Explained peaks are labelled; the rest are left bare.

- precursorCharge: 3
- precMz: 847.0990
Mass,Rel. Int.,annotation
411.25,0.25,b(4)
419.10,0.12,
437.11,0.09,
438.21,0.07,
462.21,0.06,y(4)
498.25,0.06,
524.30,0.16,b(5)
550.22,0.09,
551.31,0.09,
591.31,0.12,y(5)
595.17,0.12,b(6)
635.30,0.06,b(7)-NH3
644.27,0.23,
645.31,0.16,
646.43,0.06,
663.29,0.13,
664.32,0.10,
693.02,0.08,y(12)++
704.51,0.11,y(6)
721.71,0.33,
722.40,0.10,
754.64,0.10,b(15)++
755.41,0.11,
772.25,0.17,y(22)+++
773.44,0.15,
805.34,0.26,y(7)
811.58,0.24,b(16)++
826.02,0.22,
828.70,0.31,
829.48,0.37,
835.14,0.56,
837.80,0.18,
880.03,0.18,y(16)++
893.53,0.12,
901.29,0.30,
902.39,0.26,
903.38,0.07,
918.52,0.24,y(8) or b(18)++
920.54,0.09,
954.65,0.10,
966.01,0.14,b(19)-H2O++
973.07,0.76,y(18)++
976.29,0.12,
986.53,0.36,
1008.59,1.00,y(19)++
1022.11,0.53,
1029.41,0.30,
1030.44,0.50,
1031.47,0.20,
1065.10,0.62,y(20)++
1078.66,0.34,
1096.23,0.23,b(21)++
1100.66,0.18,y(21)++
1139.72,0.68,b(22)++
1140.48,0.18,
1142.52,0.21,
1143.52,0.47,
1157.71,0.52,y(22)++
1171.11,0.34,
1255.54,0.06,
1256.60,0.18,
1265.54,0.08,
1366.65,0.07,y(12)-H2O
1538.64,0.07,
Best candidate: (+26)-AQNAIAGEGM(ox)GISHELITLEISSR (confidence 0.75)

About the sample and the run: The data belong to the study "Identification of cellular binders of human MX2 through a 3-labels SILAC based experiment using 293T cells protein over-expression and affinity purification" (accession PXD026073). organism=Homo sapiens. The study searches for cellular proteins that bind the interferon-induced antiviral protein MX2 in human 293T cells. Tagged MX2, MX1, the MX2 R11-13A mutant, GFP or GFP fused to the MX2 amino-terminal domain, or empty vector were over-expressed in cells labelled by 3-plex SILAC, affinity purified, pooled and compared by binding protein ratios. Conditions of this sample: strain: 293T; material: cell lysate; extract: streptavidin affinity purification. The digesting enzyme was trypsin. Instrument of acquisition: LTQ Orbitrap Velos. Fragment tolerance: 0.5 m/z.